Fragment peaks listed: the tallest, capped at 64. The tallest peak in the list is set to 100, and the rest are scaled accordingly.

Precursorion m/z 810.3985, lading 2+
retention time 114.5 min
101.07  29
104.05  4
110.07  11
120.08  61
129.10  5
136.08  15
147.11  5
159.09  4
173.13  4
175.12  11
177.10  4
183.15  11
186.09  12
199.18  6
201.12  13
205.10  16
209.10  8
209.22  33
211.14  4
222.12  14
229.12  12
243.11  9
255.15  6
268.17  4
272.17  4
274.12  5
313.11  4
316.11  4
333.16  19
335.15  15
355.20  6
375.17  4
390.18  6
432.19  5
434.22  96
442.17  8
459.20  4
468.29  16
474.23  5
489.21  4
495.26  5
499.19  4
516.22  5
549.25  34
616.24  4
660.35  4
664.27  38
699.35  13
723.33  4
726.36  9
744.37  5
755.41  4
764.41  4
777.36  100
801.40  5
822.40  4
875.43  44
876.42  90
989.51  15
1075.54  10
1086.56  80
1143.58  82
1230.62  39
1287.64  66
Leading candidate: FGQGSGPIVLDDVRC[Carbamidomethyl] 0.99
Modified residues: carbamidomethylation on C15
Chemical formula: C69H110N20O23S
Precursor error: +3.2 ppm
Intensity explained: 77%
Protein: Scavenger receptor cysteine-rich domain-containing protein DMBT1 (DMBT1, Q9UGM3)
Species: Homo sapiens
Residues the ladder does not order: F1-G2, R14-C15
Assignments:
335.15 y2+
434.22 y3+
549.25 y4+
664.27 y5+
777.36 y6+
876.42 y7+
989.51 y8+
495.26 y8++
1086.56 y9+
1143.58 y10+
1230.62 y11+
1287.64 y12+
205.10 b2+
333.16 b3+
390.18 b4+
744.37 b8+
699.35 y13-H2O++
459.20 b5-H2O+
516.22 b6-H2O+
726.36 b8-H2O+
177.10 a2+
801.40 prec-H2O++
183.15 PI-CO internal
186.09 GQ internal
201.12 LD-CO internal
211.14 PI internal
229.12 LD internal
243.11 GQG internal
268.17 GPI internal
355.20 SGPI internal
101.07 imm(Q)
120.08 imm(F)

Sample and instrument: The sample was taken from Homo sapiens. The data were collected using HCD fragmentation.